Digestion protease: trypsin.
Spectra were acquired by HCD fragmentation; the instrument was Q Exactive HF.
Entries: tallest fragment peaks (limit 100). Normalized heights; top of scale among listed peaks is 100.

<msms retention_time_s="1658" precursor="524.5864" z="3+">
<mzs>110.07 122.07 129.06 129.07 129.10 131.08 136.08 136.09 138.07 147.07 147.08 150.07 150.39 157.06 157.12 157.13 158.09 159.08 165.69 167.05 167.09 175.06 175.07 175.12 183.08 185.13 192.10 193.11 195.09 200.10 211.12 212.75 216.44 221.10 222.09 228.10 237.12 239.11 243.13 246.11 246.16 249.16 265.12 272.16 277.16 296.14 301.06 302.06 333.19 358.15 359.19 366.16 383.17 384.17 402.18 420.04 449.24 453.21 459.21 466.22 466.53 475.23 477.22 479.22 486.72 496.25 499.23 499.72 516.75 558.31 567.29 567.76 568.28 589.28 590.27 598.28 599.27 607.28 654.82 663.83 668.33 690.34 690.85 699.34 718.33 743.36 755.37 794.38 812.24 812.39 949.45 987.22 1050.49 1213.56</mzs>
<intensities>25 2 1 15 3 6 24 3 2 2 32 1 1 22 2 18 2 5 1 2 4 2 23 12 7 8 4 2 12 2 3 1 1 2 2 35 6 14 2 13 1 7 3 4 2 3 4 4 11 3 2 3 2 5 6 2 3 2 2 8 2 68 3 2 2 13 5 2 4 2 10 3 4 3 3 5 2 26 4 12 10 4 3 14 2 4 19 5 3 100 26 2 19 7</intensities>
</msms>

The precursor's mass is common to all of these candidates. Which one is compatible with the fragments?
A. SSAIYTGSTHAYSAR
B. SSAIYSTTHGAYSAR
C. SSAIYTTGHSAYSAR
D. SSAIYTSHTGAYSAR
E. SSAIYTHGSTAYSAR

Selected: E, SSAIYTHGSTAYSAR. b and y ions matched: 15 for A, 13 for B, 15 for C, 15 for D and 18 for E.

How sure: 99%
Peak labels: 110.07 immonium H, 131.08 int. SA-CO, 136.08 immonium Y, 147.08 a2, 157.06 b2-H2O, 157.13 int. AI-CO, 158.09 y1-NH3, 159.08 int. SA, 167.09 int. HG-CO, 175.07 b2, 175.12 y1, 185.13 int. AI, 195.09 int. HG, 211.12 int. TH-CO, 221.10 int. TH-H2O, 228.10 b3-H2O, 237.12 int. YT-CO, 239.11 int. TH, 246.11 b3, 246.16 y2, 249.16 int. IY-CO, 265.12 int. YT, 272.16 int. SAI, 277.16 int. IY, 296.14 int. THG, 333.19 y3, 359.19 b4, 383.17 int. THGS, 384.17 int. YTH-H2O, 402.18 int. YTH, 449.24 int. AIYT, 466.22 y9-H2O 2+, 475.23 y9 2+, 496.25 y4, 516.75 y10-H2O 2+, 567.29 y5, 598.28 y11-H2O 2+, 607.28 y11 2+, 654.82 y12-H2O 2+, 663.83 y12 2+, 668.33 y6, 690.34 y13-H2O 2+, 699.34 y13 2+, 755.37 y7, 794.38 y8-H2O, 812.39 y8, 949.45 y9, 1050.49 y10, 1213.56 y11